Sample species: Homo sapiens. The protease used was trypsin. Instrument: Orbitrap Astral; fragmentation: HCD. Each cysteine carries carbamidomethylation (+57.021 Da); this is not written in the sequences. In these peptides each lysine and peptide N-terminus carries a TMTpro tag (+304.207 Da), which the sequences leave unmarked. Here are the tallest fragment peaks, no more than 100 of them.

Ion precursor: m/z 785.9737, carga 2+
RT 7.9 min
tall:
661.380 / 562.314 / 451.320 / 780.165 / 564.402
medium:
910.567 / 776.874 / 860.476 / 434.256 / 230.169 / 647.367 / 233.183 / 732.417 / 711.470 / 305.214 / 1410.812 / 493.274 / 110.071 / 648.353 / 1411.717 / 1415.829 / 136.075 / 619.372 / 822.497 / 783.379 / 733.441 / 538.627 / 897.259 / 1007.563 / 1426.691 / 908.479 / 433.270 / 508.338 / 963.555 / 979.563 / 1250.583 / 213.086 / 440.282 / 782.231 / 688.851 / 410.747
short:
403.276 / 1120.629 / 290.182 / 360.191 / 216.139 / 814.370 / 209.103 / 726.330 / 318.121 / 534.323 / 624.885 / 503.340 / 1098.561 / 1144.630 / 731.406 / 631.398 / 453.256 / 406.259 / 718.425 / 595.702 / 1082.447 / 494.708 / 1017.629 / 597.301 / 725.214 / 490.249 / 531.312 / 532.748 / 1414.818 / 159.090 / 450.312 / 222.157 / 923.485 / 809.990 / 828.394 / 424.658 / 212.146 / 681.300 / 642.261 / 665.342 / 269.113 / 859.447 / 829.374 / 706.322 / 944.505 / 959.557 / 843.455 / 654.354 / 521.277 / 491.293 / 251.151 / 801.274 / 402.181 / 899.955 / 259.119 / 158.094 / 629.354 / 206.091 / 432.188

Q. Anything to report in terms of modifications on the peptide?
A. Modifications to report: none.

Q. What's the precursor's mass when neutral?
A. 1569.933 Da, from (m/z − 1.00728) × 2.

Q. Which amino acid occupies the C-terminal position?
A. Lysine, K.

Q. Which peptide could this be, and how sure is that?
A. EQVAQFLK (prob. 99%)

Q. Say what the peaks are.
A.
y1	451.32
y2	564.40
y3	711.47
y5	910.57
b1	434.26
b2	562.31
b3	661.38
b4	732.42
b5	860.48
b7	1120.63
y4-NH3	822.50
b5-NH3	843.46
a1	406.26
a2	534.32
cleaved tag	305.21

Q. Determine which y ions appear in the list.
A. y1, y2, y3 and y5.

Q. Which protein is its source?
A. Transgelin (TAGLN, Q01995), residues 92 to 99.

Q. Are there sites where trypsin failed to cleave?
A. None present.

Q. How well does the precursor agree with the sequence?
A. With a calculated m/z of 785.9761, the error comes to -3.0 ppm.